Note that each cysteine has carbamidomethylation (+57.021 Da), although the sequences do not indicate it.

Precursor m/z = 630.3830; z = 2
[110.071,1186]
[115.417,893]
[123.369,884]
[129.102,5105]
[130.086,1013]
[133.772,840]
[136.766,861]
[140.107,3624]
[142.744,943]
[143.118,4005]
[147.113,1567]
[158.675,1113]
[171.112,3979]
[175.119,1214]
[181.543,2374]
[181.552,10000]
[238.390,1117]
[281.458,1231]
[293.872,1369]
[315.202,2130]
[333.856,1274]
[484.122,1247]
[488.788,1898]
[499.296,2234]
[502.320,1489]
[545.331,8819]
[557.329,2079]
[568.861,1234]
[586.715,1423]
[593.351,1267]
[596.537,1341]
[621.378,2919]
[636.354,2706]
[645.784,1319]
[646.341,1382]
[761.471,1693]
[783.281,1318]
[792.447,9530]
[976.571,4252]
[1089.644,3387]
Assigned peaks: 147.113: y1, 499.296: y4, 636.354: y5, 792.447: y7, 976.571: y8, 488.788: y8²⁺, 1089.644: y9, 545.331: y9²⁺, 171.112: b2, 761.471: b7, 557.329: b10²⁺, 129.102: y1-H2O, 130.086: y1-NH3, 143.118: a2, 621.378: precursor-H2O²⁺, 110.071: imm(H)
Possible sequences:
1. AVLK(+56.03)GVHSHKK - 90%
PTMs: propionylation on K4; Formula: C57H98N18O14; Calculated mass: 1258.7510 Da; Error: +0.4 ppm; Share of listed intensity explained: 57%; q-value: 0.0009; Measured neutral mass: 1258.751 Da

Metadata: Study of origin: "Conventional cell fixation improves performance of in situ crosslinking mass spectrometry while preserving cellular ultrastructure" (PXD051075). The study's record names Escherichia coli and Homo sapiens. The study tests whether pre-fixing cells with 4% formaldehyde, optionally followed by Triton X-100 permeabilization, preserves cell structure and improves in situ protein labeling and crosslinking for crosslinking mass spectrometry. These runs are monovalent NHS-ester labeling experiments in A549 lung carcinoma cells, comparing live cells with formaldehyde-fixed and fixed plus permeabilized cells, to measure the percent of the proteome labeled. Conditions of this sample: strain: A549; material: cells; treatment: no fixation; dose: 1 mM labeling reagent; time: 30 min labeling; medium: Ham's F-12K with 10% FBS. The protease used was trypsin. Instrument: Orbitrap Eclipse; fragmentation: HCD.